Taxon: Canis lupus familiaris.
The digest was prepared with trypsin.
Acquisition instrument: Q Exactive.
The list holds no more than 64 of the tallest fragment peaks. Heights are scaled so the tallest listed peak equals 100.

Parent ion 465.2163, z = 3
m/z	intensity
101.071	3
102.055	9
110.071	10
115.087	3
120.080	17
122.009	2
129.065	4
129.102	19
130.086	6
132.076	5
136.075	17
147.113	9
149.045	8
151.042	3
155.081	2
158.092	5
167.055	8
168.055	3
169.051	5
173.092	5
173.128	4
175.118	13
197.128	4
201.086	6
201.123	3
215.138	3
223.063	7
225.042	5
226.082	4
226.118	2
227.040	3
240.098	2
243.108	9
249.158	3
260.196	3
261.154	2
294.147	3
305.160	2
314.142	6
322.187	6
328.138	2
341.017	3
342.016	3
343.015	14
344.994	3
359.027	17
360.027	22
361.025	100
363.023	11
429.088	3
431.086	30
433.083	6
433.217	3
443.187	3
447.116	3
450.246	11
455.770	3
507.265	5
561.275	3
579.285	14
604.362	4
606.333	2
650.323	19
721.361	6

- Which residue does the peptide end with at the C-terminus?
  R (arginine).

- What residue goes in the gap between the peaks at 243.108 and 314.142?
  Difference 71.034, in line with alanine (A) (residue mass 71.037).

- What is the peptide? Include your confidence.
  NQAEETAAEQFR, probability 99%

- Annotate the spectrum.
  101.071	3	immonium Q
102.055	9	immonium E
110.071	10	n/a
115.087	3	n/a
120.080	17	immonium F
122.009	2	n/a
129.065	4	n/a
129.102	19	n/a
130.086	6	n/a
132.076	5	n/a
136.075	17	n/a
147.113	9	n/a
149.045	8	n/a
151.042	3	n/a
155.081	2	n/a
158.092	5	y1-NH3
167.055	8	n/a
168.055	3	n/a
169.051	5	n/a
173.092	5	n/a
173.128	4	n/a
175.118	13	y1
197.128	4	n/a
201.086	6	n/a
201.123	3	n/a
215.138	3	n/a
223.063	7	n/a
225.042	5	n/a
226.082	4	b2-NH3
226.118	2	n/a
227.040	3	n/a
240.098	2	n/a
243.108	9	b2
249.158	3	n/a
260.196	3	n/a
261.154	2	n/a
294.147	3	n/a
305.160	2	y2-NH3
314.142	6	b3
322.187	6	y2
328.138	2	n/a
341.017	3	n/a
342.016	3	n/a
343.015	14	n/a
344.994	3	n/a
359.027	17	n/a
360.027	22	n/a
361.025	100	n/a
363.023	11	n/a
429.088	3	n/a
431.086	30	n/a
433.083	6	n/a
433.217	3	y3-NH3
443.187	3	b4
447.116	3	n/a
450.246	11	y3
455.770	3	n/a
507.265	5	n/a
561.275	3	y4-H2O
579.285	14	y4
604.362	4	n/a
606.333	2	n/a
650.323	19	y5
721.361	6	y6

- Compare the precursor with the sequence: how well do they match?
  Expected m/z 465.2163; deviation +0.1 ppm.

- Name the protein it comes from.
  G patch domain-containing protein 11 (GPATCH11, A0A8P0TKG0), residues 139 to 150 (shared; other genes: 3).

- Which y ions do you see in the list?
  y1, y2, y3, y4, y5 and y6.

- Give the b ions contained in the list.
  b2, b3 and b4.